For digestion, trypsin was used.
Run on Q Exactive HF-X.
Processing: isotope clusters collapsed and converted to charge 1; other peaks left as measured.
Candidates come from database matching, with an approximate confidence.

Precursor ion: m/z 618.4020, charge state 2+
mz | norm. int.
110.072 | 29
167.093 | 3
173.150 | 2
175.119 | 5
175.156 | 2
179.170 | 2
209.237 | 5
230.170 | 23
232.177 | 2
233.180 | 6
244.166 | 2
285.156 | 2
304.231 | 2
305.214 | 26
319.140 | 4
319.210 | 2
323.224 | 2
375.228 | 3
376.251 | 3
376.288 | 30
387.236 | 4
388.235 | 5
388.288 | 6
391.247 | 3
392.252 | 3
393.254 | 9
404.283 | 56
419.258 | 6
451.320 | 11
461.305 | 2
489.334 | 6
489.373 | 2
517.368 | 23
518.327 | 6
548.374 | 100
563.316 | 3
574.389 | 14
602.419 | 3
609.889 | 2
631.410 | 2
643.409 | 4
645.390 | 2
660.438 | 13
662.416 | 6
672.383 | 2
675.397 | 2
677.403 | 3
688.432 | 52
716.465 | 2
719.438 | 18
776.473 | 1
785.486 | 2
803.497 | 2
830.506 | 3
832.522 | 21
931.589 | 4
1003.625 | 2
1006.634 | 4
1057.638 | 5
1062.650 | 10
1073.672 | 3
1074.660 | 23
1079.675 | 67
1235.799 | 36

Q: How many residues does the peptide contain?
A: It contains 7 residues.

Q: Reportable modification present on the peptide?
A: Yes. On the peptide: a TMTpro tag on the N-terminus and a TMTpro tag on K7.

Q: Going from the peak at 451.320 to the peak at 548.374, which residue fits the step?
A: The match is proline (P): gap 97.054, residue mass 97.053.

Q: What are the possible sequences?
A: (+304.21)-VGGLGPK(+304.21), probability 0.95

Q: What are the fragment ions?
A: 451.32 [y1 +K(+304.21)]; 548.37 [y2 +P]; 832.52 [y6]; 404.28 [b1 +(+304.21)-V]; 461.31 [b2 +G]; 518.33 [b3 +G]; 631.41 [b4 +L]; 688.43 [b5 +G]; 785.49 [b6 +P]; 376.29 [a1]; 660.44 [a5]; 609.89 [precursor-NH3++]; 1235.80 [precursor]; 285.16 [internal-GGLG]; 305.21 [tag ion]

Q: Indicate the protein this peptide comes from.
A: Gamma-tubulin complex component 6 (TUBGCP6, Q96RT7), residues 79 to 85.

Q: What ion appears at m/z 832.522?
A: At m/z 832.522: y6, corresponding to the last 6 residues (GGLGPK), charge 1+.

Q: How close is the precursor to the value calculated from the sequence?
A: The deviation from the calculated m/z of 618.4020 is 0.0 ppm.